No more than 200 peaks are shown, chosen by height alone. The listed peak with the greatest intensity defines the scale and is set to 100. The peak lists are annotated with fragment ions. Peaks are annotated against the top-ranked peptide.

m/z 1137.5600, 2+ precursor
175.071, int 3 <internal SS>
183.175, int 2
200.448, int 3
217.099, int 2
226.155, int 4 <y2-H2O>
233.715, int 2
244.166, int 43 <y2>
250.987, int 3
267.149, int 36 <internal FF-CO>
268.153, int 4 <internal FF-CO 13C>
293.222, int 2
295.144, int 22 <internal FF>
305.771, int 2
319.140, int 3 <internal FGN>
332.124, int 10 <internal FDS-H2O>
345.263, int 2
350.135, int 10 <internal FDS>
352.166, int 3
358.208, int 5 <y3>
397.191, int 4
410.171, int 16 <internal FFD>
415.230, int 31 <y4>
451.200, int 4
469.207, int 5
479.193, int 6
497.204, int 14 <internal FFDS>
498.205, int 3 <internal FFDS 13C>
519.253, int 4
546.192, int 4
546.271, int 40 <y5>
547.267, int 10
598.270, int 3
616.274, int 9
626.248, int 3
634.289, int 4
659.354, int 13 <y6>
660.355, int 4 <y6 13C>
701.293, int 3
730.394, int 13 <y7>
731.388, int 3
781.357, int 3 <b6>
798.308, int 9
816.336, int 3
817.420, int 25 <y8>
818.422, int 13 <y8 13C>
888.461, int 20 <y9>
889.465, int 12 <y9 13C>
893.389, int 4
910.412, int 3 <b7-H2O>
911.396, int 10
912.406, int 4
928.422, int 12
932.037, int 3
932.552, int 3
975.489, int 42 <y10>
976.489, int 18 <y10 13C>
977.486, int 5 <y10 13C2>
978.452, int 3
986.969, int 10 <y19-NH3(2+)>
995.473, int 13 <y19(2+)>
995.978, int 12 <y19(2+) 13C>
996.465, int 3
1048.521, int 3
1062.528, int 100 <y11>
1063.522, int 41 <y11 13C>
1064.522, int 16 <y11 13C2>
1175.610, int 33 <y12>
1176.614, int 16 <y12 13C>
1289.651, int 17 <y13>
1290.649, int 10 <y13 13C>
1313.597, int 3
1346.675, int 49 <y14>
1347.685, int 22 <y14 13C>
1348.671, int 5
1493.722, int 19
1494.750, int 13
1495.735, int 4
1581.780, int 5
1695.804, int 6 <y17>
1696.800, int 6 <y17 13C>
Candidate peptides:
#1 QRFFDSFGNLSSASAIMGNPK, fairly high
Modifications: none
Elemental formula: C100H152N28O31S
Theoretical neutral mass: 2273.0899 Da
Share of listed intensity explained: 80%
Bond coverage: 16 of 20

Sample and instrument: The sample originates from Homo sapiens. Conditions of this sample: material: cord blood-derived erythroid cells; fraction: SCX fraction 4; method: Q Exactive, label-free. The peptide ions were fragmented by HCD.